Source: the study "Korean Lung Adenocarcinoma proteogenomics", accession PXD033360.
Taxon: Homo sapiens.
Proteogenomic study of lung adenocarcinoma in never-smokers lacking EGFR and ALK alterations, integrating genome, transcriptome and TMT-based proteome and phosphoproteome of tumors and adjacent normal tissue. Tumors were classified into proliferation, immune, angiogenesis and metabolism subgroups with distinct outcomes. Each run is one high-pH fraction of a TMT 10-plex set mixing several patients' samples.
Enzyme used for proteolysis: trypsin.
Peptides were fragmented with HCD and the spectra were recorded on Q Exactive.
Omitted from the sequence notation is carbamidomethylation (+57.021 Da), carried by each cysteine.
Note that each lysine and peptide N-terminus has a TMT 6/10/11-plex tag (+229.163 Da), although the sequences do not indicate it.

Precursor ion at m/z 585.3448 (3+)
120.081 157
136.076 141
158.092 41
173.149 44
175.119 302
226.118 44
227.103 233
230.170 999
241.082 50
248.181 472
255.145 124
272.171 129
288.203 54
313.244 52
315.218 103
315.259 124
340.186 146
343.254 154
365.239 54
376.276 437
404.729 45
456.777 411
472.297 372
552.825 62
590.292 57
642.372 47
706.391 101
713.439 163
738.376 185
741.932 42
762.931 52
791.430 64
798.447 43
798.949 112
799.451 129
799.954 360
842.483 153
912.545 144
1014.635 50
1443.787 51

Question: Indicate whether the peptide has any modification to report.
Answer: No, nothing to report.

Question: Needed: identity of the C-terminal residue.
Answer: R, that is, arginine.

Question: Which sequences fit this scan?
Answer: LELQEGPEKPR
Probability correct: 0.99
Could also be: n/a

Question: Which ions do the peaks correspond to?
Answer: 230.170 -> intact tag, 456.777 -> y6++, 472.297 -> b2, 175.119 -> y1, 713.439 -> b4, 343.254 -> b1, 842.483 -> b5, 912.545 -> y6, 272.171 -> y2, 255.145 -> y2-NH3, 315.259 -> a1, 315.218 -> y3++, 706.391 -> y10++, 741.932 -> b9++, 158.092 -> y1-NH3

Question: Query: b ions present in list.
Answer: b1, b2, b4, b5 and b9.

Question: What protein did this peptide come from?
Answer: Docking protein 2 (DOK2, O60496), residues 41 to 51.